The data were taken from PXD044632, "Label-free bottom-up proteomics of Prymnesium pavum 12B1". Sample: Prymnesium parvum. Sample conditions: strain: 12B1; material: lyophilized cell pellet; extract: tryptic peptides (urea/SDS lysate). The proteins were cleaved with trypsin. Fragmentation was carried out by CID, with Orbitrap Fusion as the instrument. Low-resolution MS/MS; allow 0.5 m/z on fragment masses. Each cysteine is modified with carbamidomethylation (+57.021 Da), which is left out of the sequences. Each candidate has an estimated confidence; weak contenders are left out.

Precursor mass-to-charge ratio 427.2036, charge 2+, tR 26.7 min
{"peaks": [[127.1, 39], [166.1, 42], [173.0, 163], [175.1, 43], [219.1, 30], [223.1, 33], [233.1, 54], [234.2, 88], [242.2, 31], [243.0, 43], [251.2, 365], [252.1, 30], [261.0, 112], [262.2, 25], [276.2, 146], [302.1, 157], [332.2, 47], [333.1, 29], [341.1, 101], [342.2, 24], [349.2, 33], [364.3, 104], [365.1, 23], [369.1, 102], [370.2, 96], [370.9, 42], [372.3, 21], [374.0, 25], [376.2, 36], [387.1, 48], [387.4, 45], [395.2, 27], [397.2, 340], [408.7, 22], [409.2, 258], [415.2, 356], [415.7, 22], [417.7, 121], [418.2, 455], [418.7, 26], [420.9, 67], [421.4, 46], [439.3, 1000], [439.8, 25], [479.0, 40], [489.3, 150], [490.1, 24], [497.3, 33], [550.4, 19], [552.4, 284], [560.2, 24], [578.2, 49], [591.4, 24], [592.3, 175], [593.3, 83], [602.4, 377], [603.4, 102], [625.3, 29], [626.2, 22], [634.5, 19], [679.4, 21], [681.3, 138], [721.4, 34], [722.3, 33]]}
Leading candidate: GDEIYTR
Confidence in the match: 0.99
Mods: none; Chemical formula: C36H56N10O14; Calculated monoisotopic mass: 852.3977 Da; Precursor mass error: -6.0 ppm; Matched intensity: 49%; Bond coverage: 5 of 6; Species: Prymnesium parvum; Observed mass: 852.393 Da
Ion assignments: 173.0 (b2), 175.1 (y1), 276.2 (y2), 302.1 (b3), 341.1 (y5++), 397.2 (b4-H2O), 415.2 (b4), 418.2 (parent-H2O++), 439.3 (y3), 552.4 (y4), 560.2 (b5-H2O), 578.2 (b5), 679.4 (b6), 681.3 (y5)